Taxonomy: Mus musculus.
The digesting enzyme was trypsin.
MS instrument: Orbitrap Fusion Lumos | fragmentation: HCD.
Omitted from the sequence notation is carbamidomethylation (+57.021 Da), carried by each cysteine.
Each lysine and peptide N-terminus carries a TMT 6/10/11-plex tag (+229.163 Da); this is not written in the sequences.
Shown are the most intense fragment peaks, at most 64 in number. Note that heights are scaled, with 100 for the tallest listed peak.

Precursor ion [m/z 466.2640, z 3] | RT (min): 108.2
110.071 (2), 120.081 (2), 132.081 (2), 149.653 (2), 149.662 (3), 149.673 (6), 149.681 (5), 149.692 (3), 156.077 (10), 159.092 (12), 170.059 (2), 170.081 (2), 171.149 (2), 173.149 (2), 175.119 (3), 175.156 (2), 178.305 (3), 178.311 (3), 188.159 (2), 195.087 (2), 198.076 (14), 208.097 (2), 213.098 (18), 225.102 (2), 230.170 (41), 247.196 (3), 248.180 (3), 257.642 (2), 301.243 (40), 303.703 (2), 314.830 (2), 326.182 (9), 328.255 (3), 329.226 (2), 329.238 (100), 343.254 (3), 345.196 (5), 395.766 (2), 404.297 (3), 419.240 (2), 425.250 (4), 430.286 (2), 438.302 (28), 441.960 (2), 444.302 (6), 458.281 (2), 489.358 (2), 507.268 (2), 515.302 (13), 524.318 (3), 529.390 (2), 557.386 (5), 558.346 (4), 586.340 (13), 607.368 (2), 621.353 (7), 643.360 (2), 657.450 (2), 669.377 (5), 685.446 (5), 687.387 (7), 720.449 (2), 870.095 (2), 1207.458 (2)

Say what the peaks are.
- 230.170: tag ion
- 213.098: y2
- 515.302: b3
- 586.340: b4
- 159.092: imm(W)
- 156.077: y1
- 326.182: y3
- 687.387: b5
- 345.196: b1
- 669.377: b5-H2O
- 425.250: y4
- 558.346: a4
- 524.318: y5
- 458.281: b2
- 110.071: imm(H)
- 195.087: y2-H2O
- 430.286: a2

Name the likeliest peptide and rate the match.
DLGATWVVLGH [0.99]